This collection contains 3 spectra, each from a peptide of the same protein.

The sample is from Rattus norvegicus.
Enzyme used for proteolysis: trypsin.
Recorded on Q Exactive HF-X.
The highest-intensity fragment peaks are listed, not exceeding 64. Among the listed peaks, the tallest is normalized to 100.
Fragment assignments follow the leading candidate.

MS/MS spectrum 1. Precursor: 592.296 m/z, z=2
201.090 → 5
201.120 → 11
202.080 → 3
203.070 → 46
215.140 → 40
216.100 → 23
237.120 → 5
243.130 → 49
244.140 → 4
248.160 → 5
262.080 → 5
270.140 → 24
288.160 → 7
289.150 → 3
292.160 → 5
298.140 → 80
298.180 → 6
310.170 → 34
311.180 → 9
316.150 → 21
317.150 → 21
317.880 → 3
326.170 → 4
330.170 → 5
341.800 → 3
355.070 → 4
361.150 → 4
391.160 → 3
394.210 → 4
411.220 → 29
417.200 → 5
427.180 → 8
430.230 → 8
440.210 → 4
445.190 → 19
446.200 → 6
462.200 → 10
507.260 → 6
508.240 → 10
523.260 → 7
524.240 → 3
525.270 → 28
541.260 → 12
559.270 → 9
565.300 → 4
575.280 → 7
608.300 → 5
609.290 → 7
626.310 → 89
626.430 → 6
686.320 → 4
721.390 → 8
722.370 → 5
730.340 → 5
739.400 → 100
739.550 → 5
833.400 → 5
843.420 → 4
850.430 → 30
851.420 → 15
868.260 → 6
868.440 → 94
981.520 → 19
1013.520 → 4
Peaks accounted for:
203.07,b2
215.14,internal IT
288.16,a3
298.14,b3-18
310.17,y2
316.15,b3
411.22,y3
417.20,a4
427.18,b4-18
430.23,internal ITNT
445.19,b4
507.26,y4-18
508.24,y4-17
525.27,y4
608.30,y5-18
609.29,y5-17
626.31,y5
721.39,y6-18
722.37,y6-17
739.40,y6
850.43,y7-18
851.42,y7-17
868.44,y7
981.52,y8
Match: DSLEITNTYK (prob. 0.99)

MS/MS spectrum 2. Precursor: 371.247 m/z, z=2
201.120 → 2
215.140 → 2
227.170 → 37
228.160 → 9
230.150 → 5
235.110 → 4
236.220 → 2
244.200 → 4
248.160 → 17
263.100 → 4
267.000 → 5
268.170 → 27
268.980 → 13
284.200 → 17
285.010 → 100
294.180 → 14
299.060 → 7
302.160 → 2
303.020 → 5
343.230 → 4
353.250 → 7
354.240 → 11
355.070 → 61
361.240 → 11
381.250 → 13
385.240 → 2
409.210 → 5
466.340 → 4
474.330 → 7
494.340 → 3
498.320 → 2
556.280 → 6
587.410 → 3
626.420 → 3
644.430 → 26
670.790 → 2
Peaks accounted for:
230.15,y2-18
248.16,y2
268.17,b3
343.23,y3-18
361.24,y3
381.25,b4
466.34,a5
474.33,y4
494.34,b5
587.41,y5
626.42,y6-18
644.43,y6
Match: PGLLLTK (prob. 0.99)

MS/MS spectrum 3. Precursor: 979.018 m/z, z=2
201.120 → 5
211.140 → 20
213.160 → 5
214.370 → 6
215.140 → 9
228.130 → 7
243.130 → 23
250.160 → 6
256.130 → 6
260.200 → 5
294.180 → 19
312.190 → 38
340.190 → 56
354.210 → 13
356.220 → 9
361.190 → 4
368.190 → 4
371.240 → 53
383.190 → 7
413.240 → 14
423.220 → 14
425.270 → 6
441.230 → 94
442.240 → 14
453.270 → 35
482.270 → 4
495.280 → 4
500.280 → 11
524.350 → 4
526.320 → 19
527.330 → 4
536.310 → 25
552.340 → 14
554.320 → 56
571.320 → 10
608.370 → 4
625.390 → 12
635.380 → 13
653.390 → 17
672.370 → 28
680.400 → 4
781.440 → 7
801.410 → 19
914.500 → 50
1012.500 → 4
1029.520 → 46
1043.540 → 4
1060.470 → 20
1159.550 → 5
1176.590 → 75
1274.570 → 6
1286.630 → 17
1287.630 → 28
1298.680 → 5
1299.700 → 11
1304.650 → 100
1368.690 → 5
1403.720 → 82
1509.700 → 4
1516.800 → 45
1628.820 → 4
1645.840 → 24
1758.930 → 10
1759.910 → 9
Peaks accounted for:
213.16,internal LV
294.18,b3-18
312.19,b3
354.21,y3-17
356.22,internal LEL
371.24,y3
413.24,a4
423.22,b4-18
441.23,b4
453.27,internal PLEL
482.27,y4-18
500.28,y4
526.32,a5
536.31,b5-18
552.34,internal PLELV
554.32,b5
571.32,y5
625.39,a6
635.38,b6-18
653.39,b6
672.37,y6
680.40,internal PLELVQ
781.44,b7
801.41,y7
914.50,y8
1012.50,y9-17
1029.52,y9
1043.54,b9
1159.55,y10-17
1176.59,y10
1286.63,y11-18
1287.63,y11-17
1304.65,y11
1368.69,b12-18
1403.72,y12
1516.80,y13
1628.82,y14-17
1645.84,y14
1758.93,y15
Match: TPLELVQFDIETAEPVR (prob. 0.99)

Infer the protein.
Long-chain fatty acid transport protein 5 (Slc27a5, Q9ES38).

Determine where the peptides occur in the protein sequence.
TPLELVQFDIETAEPVR (462-478), PGLLLTK (492-498), DSLEITNTYK (633-642).

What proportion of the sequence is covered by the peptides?
Sequence coverage is 5% (34 of 690 residues).